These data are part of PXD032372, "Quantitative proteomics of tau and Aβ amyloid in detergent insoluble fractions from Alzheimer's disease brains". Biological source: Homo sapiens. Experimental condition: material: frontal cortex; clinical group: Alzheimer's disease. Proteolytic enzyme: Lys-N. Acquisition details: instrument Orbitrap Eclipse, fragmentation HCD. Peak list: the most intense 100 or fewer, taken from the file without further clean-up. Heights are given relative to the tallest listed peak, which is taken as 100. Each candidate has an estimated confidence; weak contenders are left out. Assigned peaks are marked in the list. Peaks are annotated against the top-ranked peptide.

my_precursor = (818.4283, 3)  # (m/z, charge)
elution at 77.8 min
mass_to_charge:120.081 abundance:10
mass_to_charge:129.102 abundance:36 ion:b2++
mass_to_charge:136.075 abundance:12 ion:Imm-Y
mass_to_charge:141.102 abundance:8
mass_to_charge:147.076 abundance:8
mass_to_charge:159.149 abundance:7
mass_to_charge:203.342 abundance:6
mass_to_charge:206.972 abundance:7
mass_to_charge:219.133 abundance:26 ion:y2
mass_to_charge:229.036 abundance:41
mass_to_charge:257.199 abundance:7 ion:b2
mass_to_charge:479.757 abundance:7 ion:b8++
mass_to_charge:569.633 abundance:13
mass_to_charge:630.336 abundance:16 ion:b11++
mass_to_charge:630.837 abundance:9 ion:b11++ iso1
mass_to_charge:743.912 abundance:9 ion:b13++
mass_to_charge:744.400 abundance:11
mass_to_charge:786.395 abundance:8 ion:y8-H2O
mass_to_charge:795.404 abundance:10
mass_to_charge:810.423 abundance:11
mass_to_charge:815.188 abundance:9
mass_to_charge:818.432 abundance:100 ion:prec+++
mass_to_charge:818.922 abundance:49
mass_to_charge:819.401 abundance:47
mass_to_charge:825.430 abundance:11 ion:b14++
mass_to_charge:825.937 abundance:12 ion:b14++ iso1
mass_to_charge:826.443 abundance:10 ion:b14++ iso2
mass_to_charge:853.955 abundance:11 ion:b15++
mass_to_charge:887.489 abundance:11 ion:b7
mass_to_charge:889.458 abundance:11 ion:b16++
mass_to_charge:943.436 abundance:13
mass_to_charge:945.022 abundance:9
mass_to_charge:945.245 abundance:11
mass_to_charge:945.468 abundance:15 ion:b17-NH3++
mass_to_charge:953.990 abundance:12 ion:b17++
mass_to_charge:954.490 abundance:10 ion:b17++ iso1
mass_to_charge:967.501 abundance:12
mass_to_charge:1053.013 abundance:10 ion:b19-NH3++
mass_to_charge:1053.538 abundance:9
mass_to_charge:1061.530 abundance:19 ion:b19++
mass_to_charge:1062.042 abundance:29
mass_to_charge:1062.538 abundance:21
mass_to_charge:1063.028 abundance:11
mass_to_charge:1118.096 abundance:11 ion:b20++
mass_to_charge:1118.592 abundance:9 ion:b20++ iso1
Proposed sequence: KKNQM[Oxidation]QIASTLLNYGAETNIVT (99%)
Modifications: oxidation on M5
Formula: C105H177N29O36S
Matched intensity: 52%
Backbone bonds with an ion: 11 of 21
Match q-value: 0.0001
Protein match: Ankyrin-2 (ANK2, Q01484)
Precursor neutral mass: 2452.263 Da